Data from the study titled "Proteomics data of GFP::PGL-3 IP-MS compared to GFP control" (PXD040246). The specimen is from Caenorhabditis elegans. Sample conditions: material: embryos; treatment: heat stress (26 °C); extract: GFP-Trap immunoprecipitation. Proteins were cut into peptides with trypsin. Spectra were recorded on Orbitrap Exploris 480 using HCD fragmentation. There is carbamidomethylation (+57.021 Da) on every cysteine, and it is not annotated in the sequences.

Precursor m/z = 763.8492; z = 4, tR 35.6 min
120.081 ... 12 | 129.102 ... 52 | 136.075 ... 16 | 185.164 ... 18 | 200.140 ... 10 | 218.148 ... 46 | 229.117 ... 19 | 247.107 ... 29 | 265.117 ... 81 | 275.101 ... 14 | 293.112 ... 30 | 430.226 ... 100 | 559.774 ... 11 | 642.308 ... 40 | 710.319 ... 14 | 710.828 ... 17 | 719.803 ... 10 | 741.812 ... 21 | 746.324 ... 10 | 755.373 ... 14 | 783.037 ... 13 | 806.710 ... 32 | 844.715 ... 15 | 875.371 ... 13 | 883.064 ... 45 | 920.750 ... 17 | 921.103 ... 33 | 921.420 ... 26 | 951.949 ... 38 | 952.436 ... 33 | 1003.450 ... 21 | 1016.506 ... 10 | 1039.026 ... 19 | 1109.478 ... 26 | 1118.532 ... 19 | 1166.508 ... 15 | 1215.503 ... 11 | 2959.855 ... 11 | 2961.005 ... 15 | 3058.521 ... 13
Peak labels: 218.148 = y2; 430.226 = y4; 642.308 = y6; 1118.532 = y10; 559.774 = y10^2; 951.949 = y16^2; 844.715 = y22^3; 883.064 = y23^3; 920.750 = y24^3; 293.112 = b2; 129.102 = y1-18; 200.140 = y2-18; 275.101 = b2-18; 265.117 = a2; 229.117 = internal ID; 136.075 = immonium Y
Proposed sequence: EYIDDAEDAKPEDWEKPEHIPDPDAK
Confidence: strong, 90%
Formula: C134H194N32O50 | Calculated monoisotopic mass: 3051.3622 Da | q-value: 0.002 | From protein: Calreticulin (crt-1, P27798) | Residues: 218-243 | Order taken from the database: E1-Y2, D5-K10, P11-K16, P17-I20, P21-D22, P23-D24, A25-K26